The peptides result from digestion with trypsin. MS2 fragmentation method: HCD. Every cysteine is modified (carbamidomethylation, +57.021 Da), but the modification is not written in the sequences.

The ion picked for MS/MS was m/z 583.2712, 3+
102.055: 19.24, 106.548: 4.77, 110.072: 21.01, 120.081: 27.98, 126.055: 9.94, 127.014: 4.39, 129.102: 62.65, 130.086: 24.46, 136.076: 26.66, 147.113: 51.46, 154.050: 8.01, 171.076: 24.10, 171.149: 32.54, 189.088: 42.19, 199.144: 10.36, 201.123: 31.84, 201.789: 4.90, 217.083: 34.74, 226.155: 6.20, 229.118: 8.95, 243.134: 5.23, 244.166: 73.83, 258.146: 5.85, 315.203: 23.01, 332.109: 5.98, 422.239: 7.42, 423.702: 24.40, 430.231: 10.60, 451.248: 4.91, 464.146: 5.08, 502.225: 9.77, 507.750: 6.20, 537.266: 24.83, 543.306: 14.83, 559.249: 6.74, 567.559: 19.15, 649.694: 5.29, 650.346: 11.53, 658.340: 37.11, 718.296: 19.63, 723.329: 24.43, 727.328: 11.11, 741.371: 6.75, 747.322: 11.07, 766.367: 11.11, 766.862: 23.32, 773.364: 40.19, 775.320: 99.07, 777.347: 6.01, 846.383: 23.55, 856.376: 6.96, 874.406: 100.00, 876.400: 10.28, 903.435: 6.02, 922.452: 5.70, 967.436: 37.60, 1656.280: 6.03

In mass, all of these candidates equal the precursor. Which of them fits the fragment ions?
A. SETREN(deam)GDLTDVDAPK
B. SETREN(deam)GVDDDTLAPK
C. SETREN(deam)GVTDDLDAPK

C.

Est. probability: 0.99
Fragment ions: 102.055 [imm E], 129.102 [y1-H2O], 130.086 [y1-NH3], 147.113 [y1], 189.088 [a2], 201.123 [internal VT], 217.083 [b2], 226.155 [y2-H2O], 229.118 [internal DL], 244.166 [y2], 258.146 [internal GVT], 315.203 [y3], 332.109 [internal TDD], 430.231 [y4], 502.225 [internal TREN(deam)], 543.306 [y5], 658.340 [y6], 718.296 [b6], 747.322 [a7], 766.367 [y14 2+], 773.364 [y7], 775.320 [b7], 856.376 [b8-H2O], 874.406 [b8]